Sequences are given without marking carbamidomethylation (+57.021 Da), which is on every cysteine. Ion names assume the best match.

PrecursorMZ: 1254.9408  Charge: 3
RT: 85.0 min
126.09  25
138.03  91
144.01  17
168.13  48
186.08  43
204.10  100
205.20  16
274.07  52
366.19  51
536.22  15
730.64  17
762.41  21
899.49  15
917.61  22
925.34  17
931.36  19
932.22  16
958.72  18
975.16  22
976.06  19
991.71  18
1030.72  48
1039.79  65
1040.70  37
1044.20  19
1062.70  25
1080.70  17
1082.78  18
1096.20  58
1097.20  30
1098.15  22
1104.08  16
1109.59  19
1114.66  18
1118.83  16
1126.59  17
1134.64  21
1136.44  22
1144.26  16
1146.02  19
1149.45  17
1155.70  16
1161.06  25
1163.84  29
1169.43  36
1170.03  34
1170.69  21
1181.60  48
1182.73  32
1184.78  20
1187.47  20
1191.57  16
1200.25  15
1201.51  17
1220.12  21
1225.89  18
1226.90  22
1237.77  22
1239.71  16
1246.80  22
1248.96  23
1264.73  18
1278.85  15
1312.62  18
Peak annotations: 536.22 = b4, 762.41 = b6, 975.16 = b16^2, 1030.72 = b17-18^2, 1039.79 = b17^2, 1062.70 = b8, 1096.20 = b18^2, 1170.03 = y20^2 or b19^2, 1181.60 = y10, 1182.73 = y10 M+1, 1278.85 = b10, 1312.62 = y11
Top candidate: TRYDILYHTDFESGYSEIFLMPLWTSYTVSK
Confidence in the match: high
Modifications: none
Elemental formula: C176H252N38O52S
Calculated monoisotopic mass: 3761.7964 Da
Mass error: +1.1 ppm
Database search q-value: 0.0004
Species: Homo sapiens
Residues the ladder does not order: T1-D4, Y7-H8, T9-D10, F11-S16, F19-L20, P22-K31

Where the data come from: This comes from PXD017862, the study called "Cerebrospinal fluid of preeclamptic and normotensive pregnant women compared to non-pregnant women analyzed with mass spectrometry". Sample: Homo sapiens. Conditions of this sample: material: cerebrospinal fluid; clinical group: preeclampsia. Proteolysis: trypsin. MS instrument: Orbitrap Fusion Lumos. Fragment masses are of low resolution, good to about 0.5 m/z.